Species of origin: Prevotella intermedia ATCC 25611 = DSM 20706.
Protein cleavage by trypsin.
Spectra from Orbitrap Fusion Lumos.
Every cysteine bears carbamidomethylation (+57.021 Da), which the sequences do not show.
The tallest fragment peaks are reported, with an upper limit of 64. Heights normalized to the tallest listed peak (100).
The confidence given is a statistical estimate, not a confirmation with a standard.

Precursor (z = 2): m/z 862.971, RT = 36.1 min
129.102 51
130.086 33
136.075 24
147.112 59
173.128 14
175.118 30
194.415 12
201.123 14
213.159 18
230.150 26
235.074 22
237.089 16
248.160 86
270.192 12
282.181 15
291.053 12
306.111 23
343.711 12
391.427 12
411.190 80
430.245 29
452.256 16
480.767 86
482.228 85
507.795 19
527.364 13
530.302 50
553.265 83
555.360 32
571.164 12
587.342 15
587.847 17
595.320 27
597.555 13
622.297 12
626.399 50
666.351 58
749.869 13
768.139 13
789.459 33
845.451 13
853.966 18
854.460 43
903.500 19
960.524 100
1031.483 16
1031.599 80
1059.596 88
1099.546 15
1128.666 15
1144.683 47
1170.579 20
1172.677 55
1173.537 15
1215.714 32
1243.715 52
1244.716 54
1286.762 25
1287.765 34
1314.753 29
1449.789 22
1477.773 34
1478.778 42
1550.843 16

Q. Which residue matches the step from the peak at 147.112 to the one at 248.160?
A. A difference of 101.048 is observed; it matches threonine (T), residue mass 101.048.

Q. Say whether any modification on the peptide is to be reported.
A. Yes. What should be reported: dioxidation on M14.

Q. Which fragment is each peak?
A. 129.102 [y1-18], 130.086 [y1-17], 136.075 [Y immonium], 147.112 [y1], 213.159 [int VL], 230.150 [y2-18], 235.074 [int AM(+31.99)], 248.160 [y2], 270.192 [b2], 306.111 [int AAM(+31.99)], 411.190 [y3], 452.256 [b8^2], 480.767 [b9^2], 482.228 [y4], 527.364 [a5], 530.302 [b10^2], 553.265 [y5], 555.360 [b5], 626.399 [b6], 666.351 [y6], 789.459 [b7], 853.966 [p-18^2], 854.460 [p-17^2], 903.500 [b8], 960.524 [b9], 1031.599 [a10], 1059.596 [b10], 1099.546 [y10], 1144.683 [a11], 1170.579 [y11], 1172.677 [b11], 1215.714 [a12], 1243.715 [b12], 1244.716 [b12 13C], 1286.762 [a13], 1287.765 [a13 13C], 1314.753 [b13], 1449.789 [a14], 1477.773 [b14], 1478.778 [b14 13C]

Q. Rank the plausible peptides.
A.
- RITAIAYNGVLAAM(+31.99)TK (90%)

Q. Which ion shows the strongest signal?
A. Peak at m/z 960.524, assigned b9: the first 9 residues (RITAIAYNG), charge 1+.

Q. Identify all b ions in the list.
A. b2, b5, b6, b7, b8, b9, b10, b11, b12, b13 and b14.